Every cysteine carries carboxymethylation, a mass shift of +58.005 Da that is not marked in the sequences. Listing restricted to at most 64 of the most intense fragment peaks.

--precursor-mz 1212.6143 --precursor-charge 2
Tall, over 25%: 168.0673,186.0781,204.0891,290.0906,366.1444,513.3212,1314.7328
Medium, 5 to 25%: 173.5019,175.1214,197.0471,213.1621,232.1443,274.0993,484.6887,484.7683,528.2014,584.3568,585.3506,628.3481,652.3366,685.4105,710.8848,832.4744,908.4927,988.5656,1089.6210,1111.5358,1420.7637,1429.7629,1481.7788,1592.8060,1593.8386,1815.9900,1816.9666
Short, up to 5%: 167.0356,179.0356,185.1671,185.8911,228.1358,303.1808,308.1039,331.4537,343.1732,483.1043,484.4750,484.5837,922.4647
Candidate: VLLNDGGYYDPQTGVFTAPLAGR
ID confidence: 99%
Modifications: none; Chemical formula: C110H166N28O34; Precursor error: +0.8 ppm; Bond coverage: 13 of 22; From protein: EMILIN-1 (EMILIN1, A0A5G2QCU4); Protein positions: 1171-1193; Protein's organism: Sus scrofa; Measured neutral mass: 2423.214 Da
Fragment ions: 175.12 -> y1; 185.17 -> a2; 213.16 -> b2; 232.14 -> y2; 303.18 -> y3; 513.32 -> y5; 584.36 -> y6; 652.34 -> b7-NH3; 685.41 -> y7; 832.47 -> y8; 988.57 -> y10; 1089.62 -> y11; 1314.73 -> y13; 1429.76 -> y14; 1592.81 -> y15

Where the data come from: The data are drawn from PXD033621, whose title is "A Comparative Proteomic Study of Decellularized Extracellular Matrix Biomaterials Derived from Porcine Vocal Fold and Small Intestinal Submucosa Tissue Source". Sample organism: Sus scrofa. Protease for the digest: trypsin. Spectrometer: Orbitrap Fusion.